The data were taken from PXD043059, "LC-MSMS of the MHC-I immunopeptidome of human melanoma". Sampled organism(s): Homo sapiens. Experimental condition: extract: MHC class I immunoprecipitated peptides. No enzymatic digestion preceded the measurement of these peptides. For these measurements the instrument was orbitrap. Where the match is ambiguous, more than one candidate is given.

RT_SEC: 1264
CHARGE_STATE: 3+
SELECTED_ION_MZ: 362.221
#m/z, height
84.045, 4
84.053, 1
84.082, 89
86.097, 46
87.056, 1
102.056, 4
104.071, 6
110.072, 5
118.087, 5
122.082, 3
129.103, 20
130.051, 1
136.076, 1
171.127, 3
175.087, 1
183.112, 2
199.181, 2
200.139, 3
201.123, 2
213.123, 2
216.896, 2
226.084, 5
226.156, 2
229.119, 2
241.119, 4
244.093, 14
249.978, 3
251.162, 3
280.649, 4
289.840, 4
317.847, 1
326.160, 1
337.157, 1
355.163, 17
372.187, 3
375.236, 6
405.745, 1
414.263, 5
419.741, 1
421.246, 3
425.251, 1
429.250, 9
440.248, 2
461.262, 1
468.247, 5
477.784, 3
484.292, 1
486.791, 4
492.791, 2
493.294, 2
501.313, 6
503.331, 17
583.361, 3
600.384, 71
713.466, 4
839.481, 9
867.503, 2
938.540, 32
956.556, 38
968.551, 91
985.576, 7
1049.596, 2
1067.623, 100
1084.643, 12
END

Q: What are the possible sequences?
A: KENLPKRTV
Probability correct: 99%

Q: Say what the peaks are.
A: imm(E-H2O) 84.045 | imm(K-NH3) 84.082 | imm(L/I) 86.097 | imm(N) 87.056 | imm(E) 102.056 | y1 118.087 | y2-H2O 201.123 | b2-NH3 241.119 | b3-NH3 355.163 | b3 372.187 | y3 375.236 | y7-NH3²⁺ 405.745 | y7²⁺ 414.263 | b7-NH3²⁺ 425.251 | b4-NH3 468.247 | b8²⁺ 484.292 | y4 503.331 | y5-NH3 583.361 | y5 600.384 | y6 713.466 | y8-H2O 938.540 | y8 956.556

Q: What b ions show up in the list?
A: b3 and b8.